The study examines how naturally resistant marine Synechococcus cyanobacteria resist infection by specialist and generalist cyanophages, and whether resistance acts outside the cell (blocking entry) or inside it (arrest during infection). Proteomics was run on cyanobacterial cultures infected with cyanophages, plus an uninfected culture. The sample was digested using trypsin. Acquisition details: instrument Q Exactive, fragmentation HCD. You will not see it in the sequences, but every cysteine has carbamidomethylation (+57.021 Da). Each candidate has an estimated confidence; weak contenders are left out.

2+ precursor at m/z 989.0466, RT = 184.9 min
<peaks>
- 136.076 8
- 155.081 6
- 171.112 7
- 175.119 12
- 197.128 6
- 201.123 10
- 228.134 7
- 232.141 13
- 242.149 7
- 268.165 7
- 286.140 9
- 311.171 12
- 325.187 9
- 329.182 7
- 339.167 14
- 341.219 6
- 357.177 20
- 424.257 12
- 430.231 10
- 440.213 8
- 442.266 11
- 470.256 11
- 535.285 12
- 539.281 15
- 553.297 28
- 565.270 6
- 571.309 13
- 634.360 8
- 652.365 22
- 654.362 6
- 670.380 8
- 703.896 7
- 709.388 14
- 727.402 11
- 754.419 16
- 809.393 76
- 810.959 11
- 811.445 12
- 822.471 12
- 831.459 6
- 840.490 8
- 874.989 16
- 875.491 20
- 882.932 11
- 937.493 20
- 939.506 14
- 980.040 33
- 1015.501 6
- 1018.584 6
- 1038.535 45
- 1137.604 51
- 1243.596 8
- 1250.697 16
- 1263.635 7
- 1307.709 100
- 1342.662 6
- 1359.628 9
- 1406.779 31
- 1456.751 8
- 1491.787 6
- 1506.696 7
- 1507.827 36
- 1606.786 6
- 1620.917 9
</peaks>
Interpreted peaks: 175.119 [y1 +R]; 232.141 [y2 +G]; 565.270 [y5 +GFE]; 809.393 [y7 +PF]; 937.493 [y8 +K]; 1038.535 [y9 +T]; 1137.604 [y10 +V]; 1250.697 [y11 +I]; 1307.709 [y12 +G]; 654.362 [y12(2+)]; 1406.779 [y13 +V]; 703.896 [y13(2+)]; 1507.827 [y14 +T]; 754.419 [y14(2+)]; 1620.917 [y15 +L]; 810.959 [y15(2+)]; 874.989 [y17(2+) +GA]; 286.140 [b3 +EVG]; 357.177 [b4 +A]; 470.256 [b5 +L]; 571.309 [b6 +T]; 670.380 [b7 +V]; 727.402 [b8 +G]; 840.490 [b9 +I]; 339.167 [b4-H2O]; 553.297 [b6-H2O]; 652.365 [b7-H2O]; 709.388 [b8-H2O]; 822.471 [b9-H2O]; 201.123 [a2]; 329.182 [a4]; 442.266 [a5]; 980.040 [precursor-H2O(2+)]; 171.112 [GI internal]; 228.134 [VGA internal]; 242.149 [GAL internal]; 341.219 [VGAL internal]; 875.491 [y17(2+) isotope]
Sequences that fit:
  EVGALTVGIVTKPFGFEGR, firm
Modified residues: none
Elemental formula: C91H145N23O26
Observed mass: 1976.079 Da
Stretches of unproven order: E1-V2, P13-F14, G15-E17